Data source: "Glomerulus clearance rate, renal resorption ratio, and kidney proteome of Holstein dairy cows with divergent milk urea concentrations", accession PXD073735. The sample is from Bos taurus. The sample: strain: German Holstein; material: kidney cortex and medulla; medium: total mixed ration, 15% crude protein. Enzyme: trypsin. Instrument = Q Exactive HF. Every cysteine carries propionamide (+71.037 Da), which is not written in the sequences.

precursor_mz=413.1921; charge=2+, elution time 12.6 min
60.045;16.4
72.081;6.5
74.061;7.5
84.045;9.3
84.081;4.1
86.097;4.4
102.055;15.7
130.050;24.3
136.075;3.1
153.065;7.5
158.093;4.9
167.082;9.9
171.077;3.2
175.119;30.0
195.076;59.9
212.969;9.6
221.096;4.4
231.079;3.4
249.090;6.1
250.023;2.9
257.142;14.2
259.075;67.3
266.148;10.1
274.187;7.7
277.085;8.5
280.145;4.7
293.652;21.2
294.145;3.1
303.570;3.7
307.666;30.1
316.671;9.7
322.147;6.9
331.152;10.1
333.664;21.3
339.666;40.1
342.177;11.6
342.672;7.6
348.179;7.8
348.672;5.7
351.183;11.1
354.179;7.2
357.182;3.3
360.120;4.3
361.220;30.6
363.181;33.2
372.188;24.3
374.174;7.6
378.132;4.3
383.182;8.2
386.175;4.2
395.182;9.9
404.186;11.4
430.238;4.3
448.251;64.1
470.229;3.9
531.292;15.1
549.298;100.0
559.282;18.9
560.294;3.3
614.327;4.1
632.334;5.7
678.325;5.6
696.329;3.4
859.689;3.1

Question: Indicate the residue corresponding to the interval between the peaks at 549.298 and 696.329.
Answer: Gap of 147.031 observed, consistent with residue mass 147.035 for methionine (M) with oxidation.

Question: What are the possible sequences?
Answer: [+42.0106]-SM[+15.9949]TSSVR (confidence 0.99)

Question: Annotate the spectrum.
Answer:
ion	m/z
y5	549.298
b2-H2O	259.075
y4	448.251
y6-H2O(2+)	339.666
y3	361.220
y1	175.119
b1	130.050
imm. S	60.045
a1	102.055
y5-H2O	531.292
p-H2O(2+)	404.186
y5-H2O(2+)	266.148
y6-CH4SO(2+)	316.671
b2	277.085
y2	274.187
imm. T	74.061
imm. V	72.081
a2	249.090
y6-CH4SO	632.334
y6(2+)	348.672
y6-H2O	678.325
y1-NH3	158.093
y4-H2O	430.238
b3	378.132
b3-H2O	360.120
y6	696.329